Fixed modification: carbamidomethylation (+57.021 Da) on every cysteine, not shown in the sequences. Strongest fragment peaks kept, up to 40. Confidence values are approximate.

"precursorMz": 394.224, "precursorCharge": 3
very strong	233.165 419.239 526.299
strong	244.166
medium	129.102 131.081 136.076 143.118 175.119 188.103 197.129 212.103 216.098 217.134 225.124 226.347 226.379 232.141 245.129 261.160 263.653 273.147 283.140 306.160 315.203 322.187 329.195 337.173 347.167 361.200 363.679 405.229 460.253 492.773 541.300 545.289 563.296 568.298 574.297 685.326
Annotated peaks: 175.119 is y1, 419.239 is y7 2+, 492.773 is y8 2+, 541.300 is y9 2+, 361.200 is y9 3+, 197.129 is b2
Top hit: VPFPSPQRPR (90%)
PTMs: none
Chemical formula: C54H85N17O13
Theoretical neutral mass: 1179.6513 Da
Matched intensity: 21%
Bond coverage: 4 of 9
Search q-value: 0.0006
Observed mass: 1179.650 Da
Residues whose order the peaks leave open: P4-P9

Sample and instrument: Sample source (organism): Homo sapiens. The study tests whether a molecular glue-based PROTAC (CV2a), linking a 14-3-3/ERα stabilizer to a VHL ligand, stabilizes the 14-3-3/ERα complex in cells. MCF7 cells were treated with vehicle (DMSO) or 10 µM CV2a for 6 or 24 h, and endogenous 14-3-3 was immunoprecipitated and its interactors were profiled by label-free LC-MS/MS. Sample conditions: strain: MCF7; material: cells; extract: pan-14-3-3 immunoprecipitation. The protein sample was treated with trypsin for digestion. Fragmentation: HCD; instrument: Orbitrap Exploris 480.